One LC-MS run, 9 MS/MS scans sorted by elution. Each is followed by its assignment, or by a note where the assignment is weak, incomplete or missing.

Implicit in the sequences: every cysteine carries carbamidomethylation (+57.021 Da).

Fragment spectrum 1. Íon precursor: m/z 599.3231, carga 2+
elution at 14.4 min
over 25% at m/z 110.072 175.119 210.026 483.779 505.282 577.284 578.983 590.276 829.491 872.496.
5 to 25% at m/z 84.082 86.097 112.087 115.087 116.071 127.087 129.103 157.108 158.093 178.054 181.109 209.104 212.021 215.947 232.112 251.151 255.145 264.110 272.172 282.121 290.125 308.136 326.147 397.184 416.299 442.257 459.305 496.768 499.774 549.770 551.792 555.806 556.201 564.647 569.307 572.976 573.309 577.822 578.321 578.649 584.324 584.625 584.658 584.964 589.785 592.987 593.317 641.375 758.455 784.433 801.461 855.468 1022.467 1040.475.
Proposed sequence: STHANLDK[Carbamyl]IR - very likely
Theoretical neutral mass: 1196.6262 Da | Precursor mass error: +4.6 ppm | Explained intensity: 36% | Stretches of unproven order: N5-D7, K8-I9
Annotation: [(175.12, "y1"), (459.31, "y3"), (801.46, "y6"), (872.50, "y7"), (505.28, "y8++"), (555.81, "y9++"), (326.15, "b3"), (397.18, "b4"), (157.11, "y1-H2O"), (158.09, "y1-NH3"), (784.43, "y6-NH3"), (855.47, "y7-NH3"), (496.77, "y8-NH3++"), (308.14, "b3-H2O"), (86.10, "imm. L/I"), (110.07, "imm. H"), (112.09, "imm. R-NH3")]

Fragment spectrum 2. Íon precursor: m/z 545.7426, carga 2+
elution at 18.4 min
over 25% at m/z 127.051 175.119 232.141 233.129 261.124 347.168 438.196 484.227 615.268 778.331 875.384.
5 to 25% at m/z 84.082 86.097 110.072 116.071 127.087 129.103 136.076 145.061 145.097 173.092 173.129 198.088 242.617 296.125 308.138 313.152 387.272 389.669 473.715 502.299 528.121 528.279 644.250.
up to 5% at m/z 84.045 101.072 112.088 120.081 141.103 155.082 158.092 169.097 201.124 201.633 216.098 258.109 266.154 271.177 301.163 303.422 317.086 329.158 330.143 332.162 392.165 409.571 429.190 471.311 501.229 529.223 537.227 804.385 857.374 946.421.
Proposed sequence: [Carbamyl]-TAPYMHDGR - very likely
Theoretical neutral mass: 1089.4662 Da | Precursor mass error: +4.1 ppm | Explained intensity: 73% | Stretches of unproven order: none
Annotation: [(175.12, "y1"), (232.14, "y2"), (347.17, "y3"), (484.23, "y4"), (242.62, "y4++"), (615.27, "y5"), (308.14, "y5++"), (778.33, "y6"), (389.67, "y6++"), (875.38, "y7"), (438.20, "y7++"), (946.42, "y8"), (473.72, "y8++"), (145.06, "b1"), (216.10, "b2"), (313.15, "b3"), (158.09, "y1-NH3"), (329.16, "y3-H2O"), (330.14, "y3-NH3"), (857.37, "y7-H2O"), (429.19, "y7-H2O++"), (198.09, "b2-H2O"), (537.23, "parent-NH3++"), (141.10, "AP-CO internal"), (169.10, "AP internal"), (233.13, "PY-CO internal"), (261.12, "PY internal"), (332.16, "APY internal"), (392.17, "PYM internal"), (529.22, "PYMH internal"), (644.25, "PYMHD internal"), (110.07, "imm. H"), (112.09, "imm. R-NH3"), (136.08, "imm. Y")]

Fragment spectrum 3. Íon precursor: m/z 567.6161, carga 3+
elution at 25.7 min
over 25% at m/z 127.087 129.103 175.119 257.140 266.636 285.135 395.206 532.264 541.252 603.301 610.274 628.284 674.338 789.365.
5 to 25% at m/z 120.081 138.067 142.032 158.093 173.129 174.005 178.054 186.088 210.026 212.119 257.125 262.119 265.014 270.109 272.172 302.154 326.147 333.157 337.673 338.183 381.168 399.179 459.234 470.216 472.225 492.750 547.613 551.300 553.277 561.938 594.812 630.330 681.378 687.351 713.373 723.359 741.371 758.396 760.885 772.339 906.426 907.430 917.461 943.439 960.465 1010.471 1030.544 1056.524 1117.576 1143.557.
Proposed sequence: no reliable match

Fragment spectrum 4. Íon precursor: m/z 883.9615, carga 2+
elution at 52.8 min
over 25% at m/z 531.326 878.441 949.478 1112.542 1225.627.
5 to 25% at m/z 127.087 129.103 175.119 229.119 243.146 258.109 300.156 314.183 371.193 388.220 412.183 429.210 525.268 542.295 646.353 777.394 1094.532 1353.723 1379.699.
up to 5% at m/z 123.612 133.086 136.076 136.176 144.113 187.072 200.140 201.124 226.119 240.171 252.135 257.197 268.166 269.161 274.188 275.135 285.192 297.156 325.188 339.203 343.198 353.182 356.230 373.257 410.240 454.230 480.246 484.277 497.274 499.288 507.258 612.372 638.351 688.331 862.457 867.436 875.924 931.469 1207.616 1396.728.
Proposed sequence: IDAAK[Carbamyl]IYATMDGTVVR - very likely
Theoretical neutral mass: 1765.9033 Da | Precursor mass error: +2.9 ppm | Explained intensity: 79% | Stretches of unproven order: I1-D2, G12-T13
Annotation: [(175.12, "y1"), (274.19, "y2"), (373.26, "y3"), (531.33, "y5"), (646.35, "y6"), (777.39, "y7"), (878.44, "y8"), (949.48, "y9"), (1112.54, "y10"), (1225.63, "y11"), (1396.73, "y12"), (229.12, "b2"), (300.16, "b3"), (371.19, "b4"), (542.30, "b5"), (356.23, "y3-NH3"), (931.47, "y9-H2O"), (1094.53, "y10-H2O"), (1207.62, "y11-H2O"), (1379.70, "y12-NH3"), (353.18, "b4-H2O"), (525.27, "b5-NH3"), (638.35, "b6-NH3"), (201.12, "a2"), (343.20, "a4"), (187.07, "DA internal"), (243.15, "AK[Carbamyl] internal"), (257.20, "K[Carbamyl]I-CO internal"), (258.11, "DAA internal"), (285.19, "K[Carbamyl]I internal"), (314.18, "AAK[Carbamyl] internal"), (429.21, "DAAK[Carbamyl] internal"), (136.08, "imm. Y")]

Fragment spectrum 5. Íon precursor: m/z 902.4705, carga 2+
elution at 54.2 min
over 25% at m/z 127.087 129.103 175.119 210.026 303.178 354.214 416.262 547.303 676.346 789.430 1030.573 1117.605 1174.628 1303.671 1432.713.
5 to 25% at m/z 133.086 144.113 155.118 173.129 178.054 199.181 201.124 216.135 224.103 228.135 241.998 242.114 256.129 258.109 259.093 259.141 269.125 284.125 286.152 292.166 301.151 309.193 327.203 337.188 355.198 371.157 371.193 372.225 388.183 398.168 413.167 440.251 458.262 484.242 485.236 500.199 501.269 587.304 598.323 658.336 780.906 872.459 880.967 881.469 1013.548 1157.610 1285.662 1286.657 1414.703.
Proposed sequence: LSK[Carbamyl]EEGSQLIEMLQR - likely; alternatively [Carbamyl]-LSKEEGSQLIEMLQR - long shot
The peaks do not settle the modification site.
Annotation (top candidate): [(175.12, "y1"), (303.18, "y2"), (416.26, "y3"), (547.30, "y4"), (676.35, "y5"), (789.43, "y6"), (1030.57, "y8"), (1117.61, "y9"), (1174.63, "y10"), (1303.67, "y11"), (1432.71, "y12"), (201.12, "b2"), (372.23, "b3"), (501.27, "b4"), (286.15, "y2-NH3"), (658.34, "y5-H2O"), (1013.55, "y8-NH3"), (1157.61, "y10-NH3"), (1285.66, "y11-H2O"), (1414.70, "y12-H2O"), (354.21, "b3-H2O"), (355.20, "b3-NH3"), (484.24, "b4-NH3"), (173.13, "a2"), (259.09, "EE internal"), (259.14, "SK[Carbamyl] internal"), (301.15, "K[Carbamyl]E internal"), (388.18, "SK[Carbamyl]E internal"), (1286.66, "y11-H2O isotope")]

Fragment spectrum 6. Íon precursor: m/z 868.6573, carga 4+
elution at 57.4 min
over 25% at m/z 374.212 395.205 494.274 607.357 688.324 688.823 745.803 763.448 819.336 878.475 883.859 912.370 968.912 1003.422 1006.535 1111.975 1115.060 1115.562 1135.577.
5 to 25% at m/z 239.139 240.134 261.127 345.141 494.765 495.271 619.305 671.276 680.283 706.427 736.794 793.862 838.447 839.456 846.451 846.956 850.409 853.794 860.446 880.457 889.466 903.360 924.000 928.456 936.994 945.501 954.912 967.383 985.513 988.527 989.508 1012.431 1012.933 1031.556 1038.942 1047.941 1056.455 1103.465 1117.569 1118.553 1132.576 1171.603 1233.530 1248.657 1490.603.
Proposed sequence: NEDAERHDFGSTMFEGLSAQIEQN[Deamidated]GVIVYGR isolated at M+1 - very likely
Theoretical neutral mass: 3469.5845 Da | Explained intensity: 61% | Stretches of unproven order: N1-D8, F9-T12, Y29-R31
Annotation: [(395.21, "y3"), (494.27, "y4"), (607.36, "y5"), (706.43, "y6"), (763.45, "y7"), (878.48, "y8"), (1006.54, "y9"), (1135.58, "y10"), (1248.66, "y11"), (967.38, "b8"), (680.28, "b12++"), (1490.60, "b13"), (745.80, "b13++"), (819.34, "b14++"), (883.86, "b15++"), (912.37, "b16++"), (968.91, "b17++"), (1012.43, "b18++"), (1047.94, "b19++"), (1111.98, "b20++"), (989.51, "y9-NH3"), (1117.57, "y10-H2O"), (1118.55, "y10-NH3"), (671.28, "b12-H2O++"), (736.79, "b13-H2O++"), (903.36, "b16-H2O++"), (1003.42, "b18-H2O++"), (1038.94, "b19-H2O++"), (1103.47, "b20-NH3++"), (1012.93, "b18++ isotope")]

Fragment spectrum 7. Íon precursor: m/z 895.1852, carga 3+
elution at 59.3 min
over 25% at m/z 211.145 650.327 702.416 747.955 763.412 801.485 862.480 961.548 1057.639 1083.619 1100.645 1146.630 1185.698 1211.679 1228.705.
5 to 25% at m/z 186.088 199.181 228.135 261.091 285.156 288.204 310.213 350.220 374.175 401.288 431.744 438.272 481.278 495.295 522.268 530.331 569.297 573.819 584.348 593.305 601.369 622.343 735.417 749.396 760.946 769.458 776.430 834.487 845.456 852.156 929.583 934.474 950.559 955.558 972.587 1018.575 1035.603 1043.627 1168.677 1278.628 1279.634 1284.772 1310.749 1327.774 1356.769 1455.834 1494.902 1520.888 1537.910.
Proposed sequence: LVHGDAGLVVGQPLVQGAK[Carbamyl]VTAEILR - very likely
Theoretical neutral mass: 2682.5181 Da | Precursor mass error: +5.8 ppm | Explained intensity: 79% | Stretches of unproven order: L1-H3, G4-D5, L25-R26
Annotation: [(288.20, "y2"), (401.29, "y3"), (530.33, "y4"), (601.37, "y5"), (702.42, "y6"), (801.49, "y7"), (972.59, "y8"), (1043.63, "y9"), (1100.65, "y10"), (1228.71, "y11"), (1327.77, "y12"), (1537.91, "y14"), (769.46, "y14++"), (350.22, "b3"), (522.27, "b5"), (593.31, "b6"), (650.33, "b7"), (763.41, "b8"), (862.48, "b9"), (431.74, "b9++"), (961.55, "b10"), (481.28, "b10++"), (1018.58, "b11"), (1146.63, "b12"), (573.82, "b12++"), (622.34, "b13++"), (1356.77, "b14"), (1455.83, "b15"), (955.56, "y8-NH3"), (1083.62, "y10-NH3"), (1211.68, "y11-NH3"), (1310.75, "y12-NH3"), (1520.89, "y14-NH3"), (760.95, "y14-NH3++"), (735.42, "a8"), (834.49, "a9"), (186.09, "GQ internal"), (211.15, "PL internal"), (228.14, "VQ internal"), (285.16, "VGQ internal"), (310.21, "PLV internal"), (438.27, "QPLV internal"), (495.30, "PLVQG internal")]

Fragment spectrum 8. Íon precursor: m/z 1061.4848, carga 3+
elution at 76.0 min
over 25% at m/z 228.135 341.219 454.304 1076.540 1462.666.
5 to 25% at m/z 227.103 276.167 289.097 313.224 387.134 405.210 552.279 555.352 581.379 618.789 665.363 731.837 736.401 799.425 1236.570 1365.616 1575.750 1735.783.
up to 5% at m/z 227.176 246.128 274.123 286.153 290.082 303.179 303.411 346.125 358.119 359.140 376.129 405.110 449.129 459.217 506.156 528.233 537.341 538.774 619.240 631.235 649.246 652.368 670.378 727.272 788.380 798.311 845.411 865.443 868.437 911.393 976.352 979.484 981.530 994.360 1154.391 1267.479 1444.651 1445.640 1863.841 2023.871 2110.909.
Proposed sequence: [Carbamyl]-ALLITDECISCGACLPECPNEAIFETR - very likely
Theoretical neutral mass: 3181.4188 Da | Precursor mass error: +4.3 ppm | Explained intensity: 90% | Stretches of unproven order: A1-L2, C8-I9, G12-A13, T26-R27
Annotation: [(276.17, "y2"), (405.21, "y3"), (552.28, "y4"), (665.36, "y5"), (736.40, "y6"), (865.44, "y7"), (979.48, "y8"), (1076.54, "y9"), (538.77, "y9++"), (1236.57, "y10"), (618.79, "y10++"), (1365.62, "y11"), (1462.67, "y12"), (731.84, "y12++"), (1575.75, "y13"), (788.38, "y13++"), (1735.78, "y14"), (1863.84, "y16"), (2023.87, "y17"), (2110.91, "y18"), (228.14, "b2"), (341.22, "b3"), (454.30, "b4"), (555.35, "b5"), (670.38, "b6"), (799.43, "b7"), (1444.65, "y12-H2O"), (1445.64, "y12-NH3"), (537.34, "b5-H2O"), (652.37, "b6-H2O"), (313.22, "a3"), (227.10, "PE internal"), (227.18, "LL internal"), (246.13, "CI-CO internal"), (274.12, "CI internal"), (289.10, "CGA internal"), (290.08, "EC internal"), (346.13, "TDE internal"), (376.13, "SCGA internal"), (387.13, "PEC internal"), (405.11, "DEC internal"), (449.13, "CGAC internal"), (506.16, "TDEC internal"), (727.27, "PECPNE internal")]

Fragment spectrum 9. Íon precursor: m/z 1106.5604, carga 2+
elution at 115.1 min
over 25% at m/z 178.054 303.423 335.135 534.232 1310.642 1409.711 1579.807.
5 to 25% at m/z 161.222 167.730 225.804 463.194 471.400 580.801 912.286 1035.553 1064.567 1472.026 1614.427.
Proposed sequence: [Carbamyl]-GSFQAVGLVMDAASFLSELAR - toss-up
Annotation: [(1064.57, "y10"), (1310.64, "y12"), (1409.71, "y13"), (1579.81, "y15"), (335.14, "b3"), (463.19, "b4"), (534.23, "b5")]

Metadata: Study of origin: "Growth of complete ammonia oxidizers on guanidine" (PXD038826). The material is from Candidatus Nitrospira inopinata. Proteins were digested with trypsin. Spectra were recorded on Q Exactive HF using HCD fragmentation.